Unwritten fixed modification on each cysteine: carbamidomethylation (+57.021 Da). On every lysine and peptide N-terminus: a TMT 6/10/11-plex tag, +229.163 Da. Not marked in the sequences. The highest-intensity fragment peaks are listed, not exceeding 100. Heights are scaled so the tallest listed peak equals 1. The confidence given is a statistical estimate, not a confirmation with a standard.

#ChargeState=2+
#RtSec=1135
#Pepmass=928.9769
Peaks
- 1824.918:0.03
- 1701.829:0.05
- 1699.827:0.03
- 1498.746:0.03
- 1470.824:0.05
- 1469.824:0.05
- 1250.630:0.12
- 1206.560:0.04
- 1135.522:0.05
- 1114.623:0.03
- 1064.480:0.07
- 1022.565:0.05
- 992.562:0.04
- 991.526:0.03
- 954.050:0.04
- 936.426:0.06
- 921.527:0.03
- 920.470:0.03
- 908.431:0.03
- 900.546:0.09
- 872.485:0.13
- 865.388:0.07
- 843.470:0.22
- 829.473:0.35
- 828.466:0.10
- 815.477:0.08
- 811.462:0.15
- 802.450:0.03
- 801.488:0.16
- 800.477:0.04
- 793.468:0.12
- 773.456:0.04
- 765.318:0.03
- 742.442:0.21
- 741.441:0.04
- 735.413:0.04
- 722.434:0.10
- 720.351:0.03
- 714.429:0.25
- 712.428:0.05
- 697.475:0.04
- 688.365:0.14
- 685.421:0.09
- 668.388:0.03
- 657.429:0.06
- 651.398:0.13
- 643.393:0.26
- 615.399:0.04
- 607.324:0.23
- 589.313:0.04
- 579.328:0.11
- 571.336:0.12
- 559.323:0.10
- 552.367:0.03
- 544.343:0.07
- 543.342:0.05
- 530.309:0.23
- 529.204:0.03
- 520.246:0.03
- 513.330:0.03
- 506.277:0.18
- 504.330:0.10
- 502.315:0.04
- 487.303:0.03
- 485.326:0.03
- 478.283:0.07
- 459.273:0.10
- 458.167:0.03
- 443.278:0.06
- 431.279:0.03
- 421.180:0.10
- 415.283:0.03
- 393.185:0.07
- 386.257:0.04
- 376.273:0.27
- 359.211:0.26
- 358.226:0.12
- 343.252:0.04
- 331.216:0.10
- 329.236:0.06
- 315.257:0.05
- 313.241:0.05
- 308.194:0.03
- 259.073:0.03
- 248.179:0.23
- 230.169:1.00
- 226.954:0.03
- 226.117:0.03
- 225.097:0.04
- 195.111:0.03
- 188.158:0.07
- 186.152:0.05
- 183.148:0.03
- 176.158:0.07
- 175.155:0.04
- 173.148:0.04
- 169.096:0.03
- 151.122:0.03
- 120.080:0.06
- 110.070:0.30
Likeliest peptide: no reliable match
Neutral mass: 1855.939 Da

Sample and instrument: Cleavage enzyme: trypsin. Dissociation method: HCD.